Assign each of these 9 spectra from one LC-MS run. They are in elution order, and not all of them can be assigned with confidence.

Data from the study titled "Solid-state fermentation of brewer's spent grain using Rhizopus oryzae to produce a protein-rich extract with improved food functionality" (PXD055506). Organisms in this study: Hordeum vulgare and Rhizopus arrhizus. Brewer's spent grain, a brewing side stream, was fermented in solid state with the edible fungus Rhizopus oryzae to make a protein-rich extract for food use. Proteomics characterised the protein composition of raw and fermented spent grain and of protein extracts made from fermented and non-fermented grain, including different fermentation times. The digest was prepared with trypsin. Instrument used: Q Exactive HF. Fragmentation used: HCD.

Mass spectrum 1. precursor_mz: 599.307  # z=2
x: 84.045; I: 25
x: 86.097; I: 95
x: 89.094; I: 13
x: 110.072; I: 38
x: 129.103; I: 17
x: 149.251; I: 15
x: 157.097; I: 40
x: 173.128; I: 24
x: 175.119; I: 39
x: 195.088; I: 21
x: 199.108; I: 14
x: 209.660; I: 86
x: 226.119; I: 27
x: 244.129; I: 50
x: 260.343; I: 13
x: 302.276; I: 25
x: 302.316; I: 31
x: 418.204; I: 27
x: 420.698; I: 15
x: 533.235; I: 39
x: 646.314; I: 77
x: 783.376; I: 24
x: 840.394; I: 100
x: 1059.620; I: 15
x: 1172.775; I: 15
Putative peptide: VGSIGHIDNER at M+1 (99%)
Modifications: none; Calculated monoisotopic mass: 1195.5945 Da; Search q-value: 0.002
Assignments:
y1 +R	175.119
y3 +NE	418.204
y4 +D	533.235
y5 +I	646.314
y6 +H	783.376
y7 +G	840.394
y7^2	420.698
b2 +VG	157.097
b3 +S	244.129
b3-18	226.119
a2	129.103
internal GH	195.088
imm(E-18)	84.045
imm(L/I)	86.097
imm(H)	110.072

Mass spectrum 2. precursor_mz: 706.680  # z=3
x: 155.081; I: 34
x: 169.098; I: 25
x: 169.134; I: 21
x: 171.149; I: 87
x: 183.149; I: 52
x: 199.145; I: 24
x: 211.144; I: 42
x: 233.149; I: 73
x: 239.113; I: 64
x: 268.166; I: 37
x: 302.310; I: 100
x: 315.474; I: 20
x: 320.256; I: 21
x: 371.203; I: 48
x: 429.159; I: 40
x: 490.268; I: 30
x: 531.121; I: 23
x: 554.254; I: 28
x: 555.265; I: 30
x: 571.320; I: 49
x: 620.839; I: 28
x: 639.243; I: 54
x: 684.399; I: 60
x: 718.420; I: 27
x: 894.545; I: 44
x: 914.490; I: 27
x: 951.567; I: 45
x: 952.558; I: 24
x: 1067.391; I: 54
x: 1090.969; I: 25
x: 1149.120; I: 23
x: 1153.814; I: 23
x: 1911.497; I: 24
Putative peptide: VGYGM[Oxidation]DPDTDVGPLITVHSK at M+1 (90%)
Modifications: oxidation on M5; Calculated monoisotopic mass: 2116.0147 Da; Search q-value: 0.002
Assignments:
y3 +HSK	371.203
y5 +TV	571.320
y6 +I	684.399
y8 +PL	894.545
y9 +G	951.567
b6	639.243
b10	1067.391
internal GPL	268.166
internal DPDT	429.159

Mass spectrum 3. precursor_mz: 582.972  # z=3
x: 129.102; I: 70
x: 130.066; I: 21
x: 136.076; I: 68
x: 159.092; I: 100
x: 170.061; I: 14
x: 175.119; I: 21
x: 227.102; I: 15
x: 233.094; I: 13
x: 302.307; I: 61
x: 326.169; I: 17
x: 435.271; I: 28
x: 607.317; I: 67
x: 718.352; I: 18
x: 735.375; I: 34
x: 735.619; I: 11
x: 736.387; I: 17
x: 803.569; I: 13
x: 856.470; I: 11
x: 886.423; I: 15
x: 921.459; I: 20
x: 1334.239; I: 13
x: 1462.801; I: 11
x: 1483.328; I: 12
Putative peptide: KVPEVNSAWQGDFIR at M+1 (90%)
Modifications: none; Calculated monoisotopic mass: 1744.8897 Da; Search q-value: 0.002
Assignments:
y1 +R	175.119
y3 +FI	435.271
y5 +GD	607.317
y6 +Q	735.375
y7 +W	921.459
y6-17	718.352
internal PE	227.102
internal VPE	326.169
imm(W)	159.092

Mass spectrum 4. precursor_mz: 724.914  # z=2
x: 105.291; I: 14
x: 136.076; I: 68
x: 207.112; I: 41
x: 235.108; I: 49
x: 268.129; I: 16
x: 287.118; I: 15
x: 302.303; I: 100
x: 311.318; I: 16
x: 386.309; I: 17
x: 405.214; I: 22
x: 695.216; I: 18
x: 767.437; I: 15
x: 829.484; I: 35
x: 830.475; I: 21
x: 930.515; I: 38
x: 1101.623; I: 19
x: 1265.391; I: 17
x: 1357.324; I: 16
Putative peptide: YALGITPLNTGSIK at M+1 (45%); YALGITPINTGSIK at M+1 (45%)
These differ only by I and L, which have the same mass.
Assignments (top candidate):
y9	930.515
b2 +YA	235.108
b4 +LG	405.214
b8	829.484
a2	207.112
imm(Y)	136.076

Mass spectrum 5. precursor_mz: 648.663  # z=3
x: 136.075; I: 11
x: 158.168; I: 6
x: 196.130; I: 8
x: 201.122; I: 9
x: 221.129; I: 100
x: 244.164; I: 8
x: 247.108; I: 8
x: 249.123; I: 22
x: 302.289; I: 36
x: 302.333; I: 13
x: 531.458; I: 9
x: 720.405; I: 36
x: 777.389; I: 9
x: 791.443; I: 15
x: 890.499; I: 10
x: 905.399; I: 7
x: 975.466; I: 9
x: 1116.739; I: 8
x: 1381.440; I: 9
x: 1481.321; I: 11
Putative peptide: TFEYDFIHVAPPQGPPK at M+1 (90%)
Modifications: none; Calculated monoisotopic mass: 1941.9625 Da; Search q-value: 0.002
Assignments:
y2 +PK	244.164
y7	720.405
y8 +A	791.443
y9 +V	890.499
b2 +TF	249.123
a2	221.129
imm(Y)	136.075

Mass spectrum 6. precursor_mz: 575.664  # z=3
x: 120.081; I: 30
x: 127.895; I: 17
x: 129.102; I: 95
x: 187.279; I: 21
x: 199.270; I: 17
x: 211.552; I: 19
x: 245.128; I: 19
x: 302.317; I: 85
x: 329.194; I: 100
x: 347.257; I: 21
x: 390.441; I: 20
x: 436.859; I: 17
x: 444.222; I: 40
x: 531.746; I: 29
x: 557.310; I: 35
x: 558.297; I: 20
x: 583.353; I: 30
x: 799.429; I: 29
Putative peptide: KIPPFITQELIDGPR at M+1 (90%)
Modifications: none; Calculated monoisotopic mass: 1722.9669 Da; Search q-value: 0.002
Assignments:
y3 +GPR	329.194
y4 +D	444.222
y5 +I	557.310
y7 +EL	799.429
b5	583.353
internal PF	245.128
imm(F)	120.081

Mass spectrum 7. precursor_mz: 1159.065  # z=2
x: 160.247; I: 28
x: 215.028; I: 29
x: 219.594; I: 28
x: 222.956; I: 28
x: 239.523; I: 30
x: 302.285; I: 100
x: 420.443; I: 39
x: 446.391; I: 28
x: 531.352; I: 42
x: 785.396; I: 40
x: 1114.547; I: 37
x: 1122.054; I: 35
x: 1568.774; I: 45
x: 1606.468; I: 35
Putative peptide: VTEGM[Oxidation]DVVQNIESLGSPNGTPR at M+1 (60%); something else (40%)
Assignments:
y8	785.396
y11 +ESL	1114.547
y15	1568.774

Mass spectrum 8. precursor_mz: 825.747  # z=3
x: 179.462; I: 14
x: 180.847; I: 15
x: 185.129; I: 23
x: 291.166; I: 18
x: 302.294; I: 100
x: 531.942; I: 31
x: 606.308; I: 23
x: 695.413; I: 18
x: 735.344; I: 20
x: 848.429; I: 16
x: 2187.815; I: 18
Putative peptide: LAELIDRDNEELSQIESLDSGK at M+1 (60%); something else (40%)
Assignments:
y3 +SGK	291.166
y6 +SLD	606.308
y7 +E	735.344
y8 +I	848.429
b2 +LA	185.129

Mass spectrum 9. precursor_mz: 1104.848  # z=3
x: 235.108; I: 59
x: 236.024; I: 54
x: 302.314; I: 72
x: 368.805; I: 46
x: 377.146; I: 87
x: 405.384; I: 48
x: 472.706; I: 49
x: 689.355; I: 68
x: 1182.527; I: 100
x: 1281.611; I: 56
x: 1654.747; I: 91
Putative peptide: DFNIM[Oxidation]QSQGQEHILPEFVAGYSDEGLSGAR at M+1 (55%); something else (45%)
Assignments:
y7	689.355
y12	1182.527
y13 +V	1281.611
y16 +PEF	1654.747
b3 +DFN	377.146
a2	235.108